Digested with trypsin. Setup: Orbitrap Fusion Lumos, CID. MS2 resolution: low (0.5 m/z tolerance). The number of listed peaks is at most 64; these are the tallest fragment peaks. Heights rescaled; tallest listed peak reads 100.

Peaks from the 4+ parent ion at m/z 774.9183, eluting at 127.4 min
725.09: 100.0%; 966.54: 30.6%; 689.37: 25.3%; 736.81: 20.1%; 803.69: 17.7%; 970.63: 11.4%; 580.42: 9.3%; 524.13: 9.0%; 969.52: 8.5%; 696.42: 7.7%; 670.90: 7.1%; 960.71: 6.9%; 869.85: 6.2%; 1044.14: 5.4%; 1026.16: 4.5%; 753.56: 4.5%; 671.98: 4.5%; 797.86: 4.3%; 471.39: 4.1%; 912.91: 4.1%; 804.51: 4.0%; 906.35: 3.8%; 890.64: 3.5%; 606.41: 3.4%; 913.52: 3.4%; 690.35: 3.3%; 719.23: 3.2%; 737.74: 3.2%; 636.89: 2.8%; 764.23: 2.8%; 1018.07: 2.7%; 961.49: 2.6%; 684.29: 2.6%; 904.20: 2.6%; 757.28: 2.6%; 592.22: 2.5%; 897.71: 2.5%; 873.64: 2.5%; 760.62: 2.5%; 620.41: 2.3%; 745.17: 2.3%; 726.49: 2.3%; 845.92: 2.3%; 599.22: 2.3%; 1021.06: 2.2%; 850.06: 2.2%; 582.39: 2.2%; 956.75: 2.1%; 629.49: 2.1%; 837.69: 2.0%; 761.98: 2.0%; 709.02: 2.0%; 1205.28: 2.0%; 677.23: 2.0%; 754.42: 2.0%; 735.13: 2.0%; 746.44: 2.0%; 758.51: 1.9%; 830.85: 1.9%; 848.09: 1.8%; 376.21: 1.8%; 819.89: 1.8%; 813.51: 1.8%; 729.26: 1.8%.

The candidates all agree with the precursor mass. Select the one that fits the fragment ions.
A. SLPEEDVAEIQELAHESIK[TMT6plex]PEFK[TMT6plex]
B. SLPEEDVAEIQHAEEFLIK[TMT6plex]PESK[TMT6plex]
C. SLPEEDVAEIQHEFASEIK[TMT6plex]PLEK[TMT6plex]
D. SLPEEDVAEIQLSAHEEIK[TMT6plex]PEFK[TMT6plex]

B.

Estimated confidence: very high, 99%
Annotated peaks:
* 966.54 = y21+++
* 689.37 = y4+
* 803.69 = b19+++ or y17-H2O+++
* 970.63 = b9+
* 580.42 = y6++
* 524.13 = y5++
* 969.52 = b17++
* 1026.16 = b18++
* 912.91 = b16++
* 690.35 = y4+ isotope
* 592.22 = y3+
* 376.21 = y1+